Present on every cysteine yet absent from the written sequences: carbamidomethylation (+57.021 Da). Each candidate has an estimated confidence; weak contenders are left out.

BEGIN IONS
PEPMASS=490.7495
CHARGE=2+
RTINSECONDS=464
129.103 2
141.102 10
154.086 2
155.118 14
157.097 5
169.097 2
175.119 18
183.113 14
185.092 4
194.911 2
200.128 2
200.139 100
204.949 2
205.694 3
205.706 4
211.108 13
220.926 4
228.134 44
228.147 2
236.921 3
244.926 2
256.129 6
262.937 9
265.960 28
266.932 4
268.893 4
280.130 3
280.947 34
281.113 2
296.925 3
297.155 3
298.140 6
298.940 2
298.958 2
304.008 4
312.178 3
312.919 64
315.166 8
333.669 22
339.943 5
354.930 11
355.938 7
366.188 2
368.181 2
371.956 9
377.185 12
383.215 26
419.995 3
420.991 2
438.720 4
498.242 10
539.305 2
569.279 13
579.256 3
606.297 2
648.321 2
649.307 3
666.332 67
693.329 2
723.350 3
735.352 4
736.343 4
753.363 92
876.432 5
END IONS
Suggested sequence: NISPADAHR 99%
Calculated mass: 979.4835 Da
Error: +0.9 ppm
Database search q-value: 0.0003
Protein: NACHT, LRR and PYD domains-containing protein 2 (NLRP2, Q9NX02)
Residues: 737-745
Annotated peaks:
m/z 200.139: a2
m/z 753.363: y7
m/z 666.332: y6
m/z 228.134: b2
m/z 383.215: y3
m/z 333.669: y6²⁺
m/z 175.119: y1
m/z 569.279: y5
m/z 211.108: b2-NH3
m/z 377.185: y7²⁺
m/z 498.242: y4
m/z 141.102: int. PA-CO
m/z 315.166: b3
m/z 256.129: int. SPA
m/z 298.140: b3-NH3
m/z 157.097: int. SP-CO
m/z 736.343: y7-NH3
m/z 735.352: y7-H2O
m/z 185.092: int. SP
m/z 649.307: y6-NH3
m/z 312.178: y2
m/z 297.155: b3-H2O
m/z 169.097: int. PA
m/z 368.181: y7-H2O²⁺
m/z 648.321: y6-H2O
m/z 366.188: y3-NH3

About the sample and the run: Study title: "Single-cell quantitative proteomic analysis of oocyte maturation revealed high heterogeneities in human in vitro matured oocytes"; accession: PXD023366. Organism of origin: Homo sapiens. Experimental condition: material: oocyte (single cell); time: metaphase II; treatment: in vitro maturation. Proteins were subjected to digestion with trypsin. The measurements used Q Exactive HF as the mass spectrometer and HCD for fragmentation.